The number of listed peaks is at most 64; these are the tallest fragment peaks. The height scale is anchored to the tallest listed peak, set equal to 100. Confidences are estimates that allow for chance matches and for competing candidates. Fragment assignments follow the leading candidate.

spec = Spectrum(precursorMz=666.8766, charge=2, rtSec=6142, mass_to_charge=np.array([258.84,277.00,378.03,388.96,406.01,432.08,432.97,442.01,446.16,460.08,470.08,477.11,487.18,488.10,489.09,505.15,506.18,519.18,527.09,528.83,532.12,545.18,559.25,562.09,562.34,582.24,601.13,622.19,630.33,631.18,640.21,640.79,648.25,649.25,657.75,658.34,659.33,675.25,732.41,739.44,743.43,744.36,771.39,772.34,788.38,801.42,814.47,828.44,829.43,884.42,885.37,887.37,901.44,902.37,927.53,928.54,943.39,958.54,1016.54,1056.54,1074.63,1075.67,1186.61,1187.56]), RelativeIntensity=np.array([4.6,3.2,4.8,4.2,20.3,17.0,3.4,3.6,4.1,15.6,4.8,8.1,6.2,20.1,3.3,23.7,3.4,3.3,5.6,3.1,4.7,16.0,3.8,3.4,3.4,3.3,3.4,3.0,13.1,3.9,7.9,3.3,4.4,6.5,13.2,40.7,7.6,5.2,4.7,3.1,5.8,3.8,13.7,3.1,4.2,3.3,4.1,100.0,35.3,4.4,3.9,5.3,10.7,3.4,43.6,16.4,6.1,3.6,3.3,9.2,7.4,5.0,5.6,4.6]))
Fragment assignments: 828.44 -> y8+ | 927.53 -> y9+ | 658.34 -> y6+ | 829.43 -> y8+ iso1 | 505.15 -> b5+ | 406.01 -> b4+ | 488.10 -> b5-NH3+ | 432.08 -> y4+ | 928.54 -> y9+ iso1 | 545.18 -> y5+ or b6-NH3+ | 771.39 -> y7+ | 657.75 -> prec-H2O++ | 901.44 -> b9+ | 1056.54 -> y10-H2O+ | 477.11 -> a5+ | 659.33 -> y6+ iso1 | 1074.63 -> y10+ | 487.18 -> b5-H2O+ | 1186.61 -> b12+ | 675.25 -> b7+ | 1075.67 -> y10+ iso1 | 378.03 -> a4+ | 1187.56 -> b12+ iso1 | 884.42 -> b9-NH3+ | 788.38 -> b8+ | 506.18 -> b5+ iso1 | 562.09 -> b6+ | 902.37 -> b9+ iso1 | 432.97 -> y4+ iso1 | 1016.54 -> b10+ | 489.09 -> b5-NH3+ iso1 | 772.34 -> y7+ iso1
Proposed peptide: SGNFVGIILDAVK - 99%
PTMs: none; Formula: C61H101N15O18; Theoretical neutral mass: 1331.7449 Da; Precursor mass error: -4.7 ppm; Matched intensity: 75%; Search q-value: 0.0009; Residues whose order the peaks leave open: S1-N3, A11-V12

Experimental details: Species sampled: Rhizobium cf. leguminosarum. Conditions of this sample: material: whole cell lysate; treatment: sulfoquinovose. The proteins had been digested by trypsin. Fragment spectra were generated by CID and measured on LTQ Orbitrap Elite. The fragment scans are low resolution (about ±0.5 m/z).